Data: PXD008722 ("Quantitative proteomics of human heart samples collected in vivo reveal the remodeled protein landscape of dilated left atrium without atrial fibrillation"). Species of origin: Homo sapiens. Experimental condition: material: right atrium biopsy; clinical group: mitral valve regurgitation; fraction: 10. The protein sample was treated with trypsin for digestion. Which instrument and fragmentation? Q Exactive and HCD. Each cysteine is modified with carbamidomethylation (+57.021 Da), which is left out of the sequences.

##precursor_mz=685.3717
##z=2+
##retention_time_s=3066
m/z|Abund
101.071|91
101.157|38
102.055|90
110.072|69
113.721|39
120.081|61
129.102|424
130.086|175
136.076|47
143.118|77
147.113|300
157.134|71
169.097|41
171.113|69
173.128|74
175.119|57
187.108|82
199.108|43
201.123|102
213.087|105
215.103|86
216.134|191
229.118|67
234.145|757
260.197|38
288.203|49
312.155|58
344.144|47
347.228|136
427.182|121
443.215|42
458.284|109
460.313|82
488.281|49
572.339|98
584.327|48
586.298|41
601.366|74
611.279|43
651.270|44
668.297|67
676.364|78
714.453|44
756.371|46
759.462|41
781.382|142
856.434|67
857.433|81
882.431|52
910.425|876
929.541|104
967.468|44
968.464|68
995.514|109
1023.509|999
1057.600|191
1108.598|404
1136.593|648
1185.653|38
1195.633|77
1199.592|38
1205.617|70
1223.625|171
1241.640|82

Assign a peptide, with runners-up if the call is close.
[Gln->pyro-Glu]-QDLDRGLELISK
Est. probability: 0.99

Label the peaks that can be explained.
147.113 → y1
234.145 → y2
347.228 → y3
460.313 → y4
759.462 → y7
458.284 → y8^2+
572.339 → y10^2+
611.279 → b5
668.297 → b6
781.382 → b7
910.425 → b8
1023.509 → b9
1136.593 → b10
1223.625 → b11
129.102 → y1-18
130.086 → y1-17
216.134 → y2-18
651.270 → b6-17
1205.617 → b11-18
312.155 → a3
882.431 → a8
995.514 → a9
1108.598 → a10
1195.633 → a11
676.364 → prec-18^2+
143.118 → int. GL-28
171.113 → int. GL
173.128 → int. IS-28
201.123 → int. IS
229.118 → int. DL
344.144 → int. DLD
101.071 → immonium Q
102.055 → immonium E
Likely also present: ALQGASQIIAEIR (2+), giving y1 175.119, y2 288.203, y4 488.281, y5 601.366, y6 714.453, y8 929.541, y10 1057.600, y11 1185.653